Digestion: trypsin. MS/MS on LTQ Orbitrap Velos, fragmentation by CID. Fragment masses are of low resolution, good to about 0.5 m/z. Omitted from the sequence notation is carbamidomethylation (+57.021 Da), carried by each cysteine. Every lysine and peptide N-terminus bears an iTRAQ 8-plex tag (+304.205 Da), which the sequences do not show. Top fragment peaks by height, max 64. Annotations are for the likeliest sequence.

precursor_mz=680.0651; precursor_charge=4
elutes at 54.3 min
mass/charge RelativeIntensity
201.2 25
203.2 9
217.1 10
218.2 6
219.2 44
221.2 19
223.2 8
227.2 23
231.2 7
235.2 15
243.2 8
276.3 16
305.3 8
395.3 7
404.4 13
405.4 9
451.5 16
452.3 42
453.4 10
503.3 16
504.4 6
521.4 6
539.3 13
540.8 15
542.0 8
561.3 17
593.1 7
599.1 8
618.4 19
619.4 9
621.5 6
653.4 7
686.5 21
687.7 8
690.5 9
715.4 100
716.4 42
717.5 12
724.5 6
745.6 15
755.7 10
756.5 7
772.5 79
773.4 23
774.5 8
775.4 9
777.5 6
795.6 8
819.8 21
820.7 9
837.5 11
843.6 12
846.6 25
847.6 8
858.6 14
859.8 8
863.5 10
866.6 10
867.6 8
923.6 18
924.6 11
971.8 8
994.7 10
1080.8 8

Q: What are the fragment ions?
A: 561.3 (y4), 618.4 (y5 +G), 715.4 (y6 +P), 772.5 (y7 +G), 843.6 (y8 +A), 819.8 (y16(2+)), 452.3 (b1 +F), 539.3 (b2 +S), 686.5 (b3 +F), 846.6 (b4 +C), 521.4 (b2-H2O), 453.4 (b1 isotope), 619.4 (y5 isotope), 687.7 (b3 isotope), 716.4 (y6 isotope), 773.4 (y7 isotope), 847.6 (b4 isotope)

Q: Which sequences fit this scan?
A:
1) FSFCFSPEPEAEAAAGPGPCER: firm

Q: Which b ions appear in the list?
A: b1, b2, b3 and b4.